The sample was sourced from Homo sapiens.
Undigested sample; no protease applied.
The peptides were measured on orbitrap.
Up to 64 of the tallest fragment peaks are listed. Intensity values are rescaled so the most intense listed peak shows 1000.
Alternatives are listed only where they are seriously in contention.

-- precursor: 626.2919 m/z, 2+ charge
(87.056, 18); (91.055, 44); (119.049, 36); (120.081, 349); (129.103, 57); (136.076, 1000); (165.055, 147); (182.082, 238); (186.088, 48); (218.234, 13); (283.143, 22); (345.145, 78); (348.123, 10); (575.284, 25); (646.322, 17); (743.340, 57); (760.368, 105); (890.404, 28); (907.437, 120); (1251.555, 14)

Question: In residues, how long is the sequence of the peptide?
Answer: The peptide has 10 residues.

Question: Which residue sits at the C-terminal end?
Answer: Tyrosine, symbol Y.

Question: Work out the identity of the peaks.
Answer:
* 182.082 = y1 +Y
* 345.145 = y2 +Y
* 575.284 = b5
* 646.322 = b6 +A
* 760.368 = b7 +N
* 907.437 = b8 +F
* 743.340 = b7-NH3
* 890.404 = b8-NH3
* 186.088 = AN internal
* 348.123 = SME internal
* 87.056 = immonium N
* 120.081 = immonium F
* 136.076 = immonium Y

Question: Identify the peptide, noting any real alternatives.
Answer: KSMEVANFYY
Estimated confidence: very high
Other possibilities: -